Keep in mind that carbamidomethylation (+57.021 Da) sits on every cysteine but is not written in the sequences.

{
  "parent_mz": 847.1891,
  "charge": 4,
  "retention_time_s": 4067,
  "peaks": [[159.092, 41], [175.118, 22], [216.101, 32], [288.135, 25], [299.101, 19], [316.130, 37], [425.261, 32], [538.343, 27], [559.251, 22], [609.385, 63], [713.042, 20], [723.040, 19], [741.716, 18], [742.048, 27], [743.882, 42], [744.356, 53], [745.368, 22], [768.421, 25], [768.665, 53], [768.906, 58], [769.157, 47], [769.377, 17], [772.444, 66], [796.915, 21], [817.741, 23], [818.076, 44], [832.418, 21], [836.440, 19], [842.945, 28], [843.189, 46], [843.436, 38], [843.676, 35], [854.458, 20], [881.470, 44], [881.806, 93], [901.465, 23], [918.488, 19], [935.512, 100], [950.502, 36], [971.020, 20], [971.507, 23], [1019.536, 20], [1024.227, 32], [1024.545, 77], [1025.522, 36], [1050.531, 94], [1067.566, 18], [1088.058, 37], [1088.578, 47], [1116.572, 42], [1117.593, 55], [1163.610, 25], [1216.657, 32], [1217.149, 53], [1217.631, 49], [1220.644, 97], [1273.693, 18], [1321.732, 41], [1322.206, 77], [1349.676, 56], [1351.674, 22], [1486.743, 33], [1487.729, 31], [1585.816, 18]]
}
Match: WEKDGQPLSLGPHIEIVHEGLDYYALHIR [99%]
Chemical formula: C156H233N41O44
Theoretical neutral mass: 3384.7255 Da
Intensity explained: 60%
Bonds covered: 19 of 28
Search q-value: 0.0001
Source protein: Titin (Ttn, A2ASS6)
Protein positions: 33616-33644
Organism: Mus musculus
Neutral mass: 3384.727 Da
Order not fixed by the main ion series: W1-E2, K3-D4, G5-Q6, P7-L8, S9-L10, P12-H13, I14-I16, H27-I28
Peak assignments: Imm-W 159.092, y1+ 175.118, a2+ 288.135, b2+ 316.130, y3+ 425.261, y4+ 538.343, b4+ 559.251, y5+ 609.385, b20+++ 741.716, b20+++ isotope 742.048, y12++ 743.882, y6+ 772.444, b22+++ 817.741, b22+++ isotope 818.076, precursor-NH3++++ 842.945, precursor-NH3++++ isotope 843.189, precursor-NH3++++ 2nd isotope 843.436, y23+++ 881.470, y23+++ isotope 881.806, y7-NH3+ 918.488, y7+ 935.512, b17++ 950.502, y16++ 971.020, y27+++ 1024.227, y8+ 1050.531, y18++ 1088.058, y19++ 1116.572, y9+ 1163.610, y21++ 1216.657, y21++ isotope 1217.149, y10+ 1220.644, y23++ 1321.732, y11+ 1349.676, y12+ 1486.743, y13+ 1585.816

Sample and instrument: The sample is from Mus musculus. Sample conditions: material: tibialis anterior muscle (pooled); extract: diGly (K-ε-GG) ubiquitin remnant peptide enrichment. Digested with trypsin. Recorded with HCD fragmentation (instrument: Orbitrap Fusion Lumos).